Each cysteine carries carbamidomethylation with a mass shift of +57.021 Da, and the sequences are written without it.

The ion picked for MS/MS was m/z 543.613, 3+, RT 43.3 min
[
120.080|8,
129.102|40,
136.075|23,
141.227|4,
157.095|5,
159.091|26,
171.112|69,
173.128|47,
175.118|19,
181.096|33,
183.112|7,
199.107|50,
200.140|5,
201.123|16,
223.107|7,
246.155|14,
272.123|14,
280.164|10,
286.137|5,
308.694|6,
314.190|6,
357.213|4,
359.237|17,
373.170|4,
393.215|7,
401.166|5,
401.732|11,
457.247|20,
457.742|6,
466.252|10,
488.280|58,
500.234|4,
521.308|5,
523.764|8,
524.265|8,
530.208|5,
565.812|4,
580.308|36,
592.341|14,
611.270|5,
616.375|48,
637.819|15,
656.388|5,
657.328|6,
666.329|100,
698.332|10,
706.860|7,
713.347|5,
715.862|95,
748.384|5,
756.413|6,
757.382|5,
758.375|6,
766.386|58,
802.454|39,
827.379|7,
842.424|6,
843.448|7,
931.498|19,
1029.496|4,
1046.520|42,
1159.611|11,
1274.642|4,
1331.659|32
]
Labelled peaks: y1 +R = 175.118 | y2 +A = 246.155 | y3 +I = 359.237 | y4 +E = 488.280 | y5 +K = 616.375 | y5²⁺ = 308.694 | y6 +W = 802.454 | y6²⁺ = 401.732 | y7 +E = 931.498 | y7²⁺ = 466.252 | y8 +D = 1046.520 | y8²⁺ = 523.764 | y9 +L = 1159.611 | y9²⁺ = 580.308 | y10 +D = 1274.642 | y10²⁺ = 637.819 | y11 +G = 1331.659 | y11²⁺ = 666.329 | y12²⁺ +V = 715.862 | y13²⁺ +T = 766.386 | b2 +PT = 199.107 | b7 = 698.332 | b8 +E = 827.379 | y6-NH3²⁺ = 393.215 | y7-H2O²⁺ = 457.247 | y7-NH3²⁺ = 457.742 | y8-NH3 = 1029.496 | y11-H2O²⁺ = 657.328 | y12-H2O²⁺ = 706.860 | y13-H2O²⁺ = 757.382 | b2-H2O = 181.096 | b3-H2O = 280.164 | a2 = 171.112 | internal VG-CO = 129.102 | internal VG = 157.095 | internal TV-CO = 173.128 | internal TV-H2O = 183.112 | internal TV = 201.123 | internal VGD = 272.123 | internal GDL = 286.137 | internal TVGD = 373.170 | internal GDLD = 401.166 | W immonium = 159.091 | y8²⁺+i = 524.265
Interpretation: PTVGDLDEWKEIAR
Reliability: 99%
Modified residues: none; Formula: C72H113N19O24; Calculated monoisotopic mass: 1627.8206 Da; Explained intensity: 89%; From protein: Fatty acid synthase (fasn-1, P91871); Protein positions: 1892-1905; Taxon: Caenorhabditis elegans; Cleavage: one end was not made by the enzyme

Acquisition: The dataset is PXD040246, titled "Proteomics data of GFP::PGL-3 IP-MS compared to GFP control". Source species: Caenorhabditis elegans. Conditions of this sample: material: embryos; treatment: heat stress (26 °C); extract: GFP-Trap immunoprecipitation. Protein cleavage by trypsin. Spectra were acquired by HCD fragmentation; the instrument was Orbitrap Exploris 480.